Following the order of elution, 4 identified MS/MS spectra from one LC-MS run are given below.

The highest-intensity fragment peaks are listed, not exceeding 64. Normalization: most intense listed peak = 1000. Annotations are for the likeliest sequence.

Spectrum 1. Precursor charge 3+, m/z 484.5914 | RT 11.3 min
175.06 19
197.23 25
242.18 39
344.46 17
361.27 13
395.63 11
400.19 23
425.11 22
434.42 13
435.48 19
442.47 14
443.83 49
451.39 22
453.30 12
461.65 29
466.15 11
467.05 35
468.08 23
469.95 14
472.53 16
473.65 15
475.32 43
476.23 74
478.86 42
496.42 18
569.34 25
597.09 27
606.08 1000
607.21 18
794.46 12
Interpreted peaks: 606.08: y12++, 242.18: b2 +IK, 478.86: prec-H2O+++
Candidate peptides:
1. IKPAGHEDSGVVSR (prob. 99%)
Elemental formula: C61H102N20O21 | Mass error: -0.3 ppm | Peptide ends: one end was not made by the enzyme

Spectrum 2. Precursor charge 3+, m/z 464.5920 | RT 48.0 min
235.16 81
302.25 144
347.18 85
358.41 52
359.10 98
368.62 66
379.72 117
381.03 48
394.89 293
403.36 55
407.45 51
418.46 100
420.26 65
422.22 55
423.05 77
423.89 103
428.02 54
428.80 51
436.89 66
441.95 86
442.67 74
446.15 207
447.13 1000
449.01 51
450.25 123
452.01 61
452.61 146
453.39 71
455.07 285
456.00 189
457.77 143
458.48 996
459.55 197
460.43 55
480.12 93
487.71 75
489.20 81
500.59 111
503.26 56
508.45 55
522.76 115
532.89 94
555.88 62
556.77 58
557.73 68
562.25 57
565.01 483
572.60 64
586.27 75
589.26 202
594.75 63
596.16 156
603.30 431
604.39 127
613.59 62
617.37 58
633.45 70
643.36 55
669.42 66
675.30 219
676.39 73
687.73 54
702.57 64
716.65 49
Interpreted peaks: 347.18: y3 +TVK, 489.20: y5 +AA, 603.30: y6 +N, 302.25: y6++, 359.10: y7++ +I, 596.16: y11++, 447.13: b4, 562.25: b5 +D, 675.30: b6 +I, 394.89: b7++ +I, 522.76: b10++ or y10++, 458.48: prec-H2O+++, 604.39: y6 isotope, 676.39: b6 isotope
Candidate peptides:
1. AEFVDIINAATVK with an M+1 precursor (prob. 99%)
Elemental formula: C63H103N15O20

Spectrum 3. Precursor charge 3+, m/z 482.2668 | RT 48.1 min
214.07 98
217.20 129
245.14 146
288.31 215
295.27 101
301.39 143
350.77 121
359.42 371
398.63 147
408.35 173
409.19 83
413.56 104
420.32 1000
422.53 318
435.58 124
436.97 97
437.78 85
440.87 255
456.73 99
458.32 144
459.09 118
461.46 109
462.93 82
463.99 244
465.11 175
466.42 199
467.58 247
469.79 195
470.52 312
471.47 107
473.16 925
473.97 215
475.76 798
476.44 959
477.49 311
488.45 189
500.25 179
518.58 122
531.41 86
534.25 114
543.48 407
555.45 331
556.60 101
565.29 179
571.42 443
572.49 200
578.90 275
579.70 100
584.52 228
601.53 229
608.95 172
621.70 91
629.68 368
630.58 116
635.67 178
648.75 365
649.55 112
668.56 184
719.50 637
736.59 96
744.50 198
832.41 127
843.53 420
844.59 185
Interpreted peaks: 288.31: y2 +LR, 359.42: y3 +A, 488.45: y4 +E, 601.53: y5 +L, 350.77: y6++ +V, 463.99: y8++ +PE, 744.50: b7, 843.53: b8 +V, 422.53: b8++, 543.48: b10++ +LE, 578.90: b11++ +A, 635.67: b12++ +L, 584.52: y11++ or y5-NH3, 844.59: b8 isotope
Candidate peptides:
1. IYGPSPEVLEALR with an M+1 precursor (prob. 99%)
Elemental formula: C66H106N16O20

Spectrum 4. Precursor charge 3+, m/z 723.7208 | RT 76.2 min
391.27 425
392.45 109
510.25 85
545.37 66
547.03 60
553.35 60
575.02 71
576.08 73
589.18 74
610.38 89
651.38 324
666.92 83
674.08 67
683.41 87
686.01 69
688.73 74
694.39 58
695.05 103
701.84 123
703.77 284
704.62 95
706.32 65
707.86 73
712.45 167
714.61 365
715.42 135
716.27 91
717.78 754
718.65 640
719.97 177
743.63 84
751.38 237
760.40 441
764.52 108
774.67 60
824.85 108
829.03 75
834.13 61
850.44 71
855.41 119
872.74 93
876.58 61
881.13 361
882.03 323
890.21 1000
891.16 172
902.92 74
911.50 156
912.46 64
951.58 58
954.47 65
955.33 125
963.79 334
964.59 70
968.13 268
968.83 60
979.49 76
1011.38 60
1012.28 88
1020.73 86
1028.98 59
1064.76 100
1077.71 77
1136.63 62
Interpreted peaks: 391.27: y3 +FPK, 651.38: y5 +FI, 764.52: y6 +L, 1064.76: y8 +NW, 666.92: y17+++, 553.35: b11++, 610.38: b12++ +N, 703.77: b13++ +W, 890.21: b16++ +LFI, 963.79: b17++ +F, 1012.28: b18++ +P, 881.13: b16-H2O++, 717.78: prec-H2O+++, 392.45: y3 isotope
Candidate peptides:
1. NGLHVGTPTDLNWLFIFPK (prob. 98%)
Elemental formula: C104H153N25O26 | Mass error: -0.6 ppm

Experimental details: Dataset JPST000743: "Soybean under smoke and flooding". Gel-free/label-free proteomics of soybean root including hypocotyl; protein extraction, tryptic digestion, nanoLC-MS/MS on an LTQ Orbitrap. Conditions of this sample: organism: Glycine max. Proteins were subjected to digestion with trypsin. MS/MS acquired on LTQ Orbitrap. Low-resolution MS/MS; allow 0.5 m/z on fragment masses.